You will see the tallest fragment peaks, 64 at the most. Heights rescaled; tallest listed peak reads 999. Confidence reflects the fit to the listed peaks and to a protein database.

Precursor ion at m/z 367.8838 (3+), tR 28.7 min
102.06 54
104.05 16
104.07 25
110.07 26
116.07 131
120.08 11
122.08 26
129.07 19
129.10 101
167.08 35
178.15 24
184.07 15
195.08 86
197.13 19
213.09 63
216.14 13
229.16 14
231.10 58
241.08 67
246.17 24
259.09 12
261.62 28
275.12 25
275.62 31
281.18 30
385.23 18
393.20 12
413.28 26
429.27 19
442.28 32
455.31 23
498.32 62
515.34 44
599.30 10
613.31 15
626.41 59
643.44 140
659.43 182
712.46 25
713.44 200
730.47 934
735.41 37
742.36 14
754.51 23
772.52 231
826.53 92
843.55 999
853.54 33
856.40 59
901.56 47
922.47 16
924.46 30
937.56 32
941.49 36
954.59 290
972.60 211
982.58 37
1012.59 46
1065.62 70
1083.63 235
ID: EELSKLRRA - 99%
Modified residues: none; Calculated mass: 1100.6302 Da; Precursor mass error: -0.6 ppm; Share of listed intensity explained: 63%; Source protein: Programmed cell death 6-interacting protein (PDCD6IP, Q8WUM4); Observed mass: 1100.630 Da
Peak identities:
515.34 → y4+
643.44 → y5+
730.47 → y6+
843.55 → y7+
972.60 → y8+
259.09 → b2+
1012.59 → b8+
385.23 → y3-NH3+
498.32 → y4-NH3+
626.41 → y5-NH3+
712.46 → y6-H2O+
713.44 → y6-NH3+
826.53 → y7-NH3+
413.28 → y7-H2O++
954.59 → y8-H2O+
241.08 → b2-H2O+
102.06 → a1+
231.10 → a2+
216.14 → int(SK)

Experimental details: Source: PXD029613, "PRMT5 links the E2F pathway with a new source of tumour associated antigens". This one is from Homo sapiens. Recorded for this sample: strain: HCT116; material: colon cancer cells. No protease step here; the peptides were measured undigested. Note that the instrument was Orbitrap Fusion Lumos.